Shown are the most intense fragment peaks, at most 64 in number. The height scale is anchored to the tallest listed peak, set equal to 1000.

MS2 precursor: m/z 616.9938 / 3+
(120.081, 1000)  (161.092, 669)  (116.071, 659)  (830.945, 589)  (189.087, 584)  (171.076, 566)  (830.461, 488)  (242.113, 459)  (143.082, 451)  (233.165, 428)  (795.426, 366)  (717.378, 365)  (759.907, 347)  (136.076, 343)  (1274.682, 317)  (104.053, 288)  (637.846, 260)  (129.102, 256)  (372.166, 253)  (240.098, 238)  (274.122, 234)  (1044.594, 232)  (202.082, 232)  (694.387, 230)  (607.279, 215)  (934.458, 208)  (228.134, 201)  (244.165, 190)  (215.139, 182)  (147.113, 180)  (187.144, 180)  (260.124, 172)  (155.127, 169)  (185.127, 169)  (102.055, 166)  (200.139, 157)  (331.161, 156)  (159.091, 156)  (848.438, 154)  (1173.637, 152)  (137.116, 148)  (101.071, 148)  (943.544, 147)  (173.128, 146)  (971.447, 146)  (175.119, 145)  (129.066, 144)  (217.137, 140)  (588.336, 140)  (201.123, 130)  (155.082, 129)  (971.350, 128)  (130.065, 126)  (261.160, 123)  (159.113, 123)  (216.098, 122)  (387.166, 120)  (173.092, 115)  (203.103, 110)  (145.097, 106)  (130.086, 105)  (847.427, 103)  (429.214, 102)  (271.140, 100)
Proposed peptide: STAAMITETIIETDKPK
Chance of being right: 99%
Modifications: none | Calculated mass: 1847.9550 Da | Source protein: Coatomer subunit delta (ARCN1, P48444) | Residues: 195-211 | Neutral mass: 1847.960 Da | Order taken from the database: S1-T2, T13-K15
Fragment matches:
- 102.055: imm E
- 104.053: imm M
- 129.102: y1-H2O
- 130.086: y1-NH3
- 143.082: internal AA
- 145.097: internal TA-CO
- 147.113: y1
- 155.082: internal TA-H2O
- 161.092: a2
- 171.076: b2-H2O
- 173.092: internal TA
- 187.144: internal IT-CO
- 189.087: b2
- 215.139: internal IT
- 242.113: b3-H2O
- 244.165: y2
- 260.124: b3
- 274.122: internal AAM
- 331.161: b4
- 588.336: y5
- 637.846: y11++
- 694.387: y12++
- 717.378: y6
- 759.907: y13++
- 795.426: y14++
- 830.461: y7
- 830.945: y15++
- 943.544: y8
- 1044.594: y9
- 1173.637: y10
- 1274.682: y11

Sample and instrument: The sample material stems from Homo sapiens. Sample details: material: cells; strain: 143B.TK- and its rho0 derivative (mixed); method: SILAC labelling, Q Exactive; silac mix: rho0 cells versus parental 143B.TK- cells. The data were collected using HCD fragmentation.